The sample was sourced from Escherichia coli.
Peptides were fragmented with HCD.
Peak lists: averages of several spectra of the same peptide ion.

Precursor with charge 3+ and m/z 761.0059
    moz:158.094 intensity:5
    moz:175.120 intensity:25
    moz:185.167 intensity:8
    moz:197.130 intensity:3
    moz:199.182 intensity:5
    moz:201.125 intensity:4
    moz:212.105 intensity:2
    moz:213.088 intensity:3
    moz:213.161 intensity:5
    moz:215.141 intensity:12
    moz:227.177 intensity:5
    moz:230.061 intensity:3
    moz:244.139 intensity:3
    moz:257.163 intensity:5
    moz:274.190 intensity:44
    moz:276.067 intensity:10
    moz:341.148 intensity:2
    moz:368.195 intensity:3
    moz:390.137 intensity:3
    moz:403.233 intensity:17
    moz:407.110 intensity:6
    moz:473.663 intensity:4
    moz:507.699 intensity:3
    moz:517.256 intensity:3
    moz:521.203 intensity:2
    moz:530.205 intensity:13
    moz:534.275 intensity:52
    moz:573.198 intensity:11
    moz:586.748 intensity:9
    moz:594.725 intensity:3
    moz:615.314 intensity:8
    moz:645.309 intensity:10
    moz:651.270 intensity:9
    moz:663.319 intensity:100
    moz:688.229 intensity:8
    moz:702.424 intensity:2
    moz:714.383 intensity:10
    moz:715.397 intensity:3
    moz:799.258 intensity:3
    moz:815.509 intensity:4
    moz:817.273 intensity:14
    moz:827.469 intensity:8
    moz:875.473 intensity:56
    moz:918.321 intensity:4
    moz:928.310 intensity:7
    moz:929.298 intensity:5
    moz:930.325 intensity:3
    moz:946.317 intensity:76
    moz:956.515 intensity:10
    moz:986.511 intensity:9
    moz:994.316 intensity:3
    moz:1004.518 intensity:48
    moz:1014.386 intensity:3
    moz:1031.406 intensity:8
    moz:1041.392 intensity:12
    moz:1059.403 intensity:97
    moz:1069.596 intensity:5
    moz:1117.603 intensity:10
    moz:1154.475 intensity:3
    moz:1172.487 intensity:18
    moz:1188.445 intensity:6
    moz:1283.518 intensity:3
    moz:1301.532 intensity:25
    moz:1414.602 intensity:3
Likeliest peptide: C[Carbamidomethyl]DMVDDE[Carbamidomethyl]ELLELVEMEVR (0.25) / C[Carbamidomethyl]DMVDDEE[Carbamidomethyl]LLELVEMEVR (0.20) / C[Carbamidomethyl]DMVD[Carbamidomethyl]DEELLELVEMEVR (0.20) / C[Carbamidomethyl]DMVDD[Carbamidomethyl]EELLELVEMEVR (0.20)
The peaks do not settle the modification site.
Marked peaks for the first candidate:
y1-17	158.094
y1	175.120
int(LV-28)	185.167
int(LL-28)	199.182
int(LV)	213.161
int(LL)	227.177
y2-17	257.163
y2	274.190
b2	276.067
int(EME)	390.137
y3	403.233
b3	407.110
y4	534.275
y5-18	645.309
y5	663.319
y7	875.473
y8-18	986.511
y8	1004.518
y9	1117.603